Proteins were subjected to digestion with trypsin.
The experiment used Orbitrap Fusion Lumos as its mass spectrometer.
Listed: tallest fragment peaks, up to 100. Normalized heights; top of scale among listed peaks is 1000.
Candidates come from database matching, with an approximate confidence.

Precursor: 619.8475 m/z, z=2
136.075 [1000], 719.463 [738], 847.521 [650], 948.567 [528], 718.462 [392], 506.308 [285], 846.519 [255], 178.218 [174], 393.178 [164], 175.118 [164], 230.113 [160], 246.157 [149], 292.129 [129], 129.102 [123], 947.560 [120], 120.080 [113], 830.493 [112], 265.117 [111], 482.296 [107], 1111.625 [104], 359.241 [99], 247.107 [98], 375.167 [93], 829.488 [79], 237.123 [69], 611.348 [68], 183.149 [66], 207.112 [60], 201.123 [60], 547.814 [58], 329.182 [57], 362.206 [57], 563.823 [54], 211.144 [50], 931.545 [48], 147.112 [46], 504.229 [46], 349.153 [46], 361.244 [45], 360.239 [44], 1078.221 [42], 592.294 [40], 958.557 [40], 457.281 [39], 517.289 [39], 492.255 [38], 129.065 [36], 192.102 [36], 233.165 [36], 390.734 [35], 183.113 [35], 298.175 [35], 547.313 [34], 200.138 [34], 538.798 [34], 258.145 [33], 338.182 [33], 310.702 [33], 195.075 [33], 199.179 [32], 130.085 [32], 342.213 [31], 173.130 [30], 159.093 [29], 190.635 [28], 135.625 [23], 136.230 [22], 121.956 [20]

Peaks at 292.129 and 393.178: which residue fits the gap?
The gap equals 101.049 and corresponds to threonine (T), which has a residue mass of 101.048.

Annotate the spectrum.
  136.075 imm Y
  718.462 y6
  506.308 y4
  846.519 y7
  393.178 b4
  175.118 y1
  230.113 int(TQ)
  246.157 y2
  292.129 b3
  947.560 y8
  120.080 imm F
  265.117 int(YT)
  359.241 y3
  247.107 int(YT-18)
  375.167 b4-18
  829.488 y7-17
  237.123 int(YT-28)
  329.182 int(TQV)
  129.065 b2
  547.313 y9-17^2
  342.213 y3-17

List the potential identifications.
* GAYTQVIFLAR	0.99

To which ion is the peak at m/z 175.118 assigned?
What appears at m/z 175.118 is y1, namely the last residue (R), charge 1+.

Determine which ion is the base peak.
Ion: imm Y. m/z: 136.075. Corresponds to the immonium ion of tyrosine.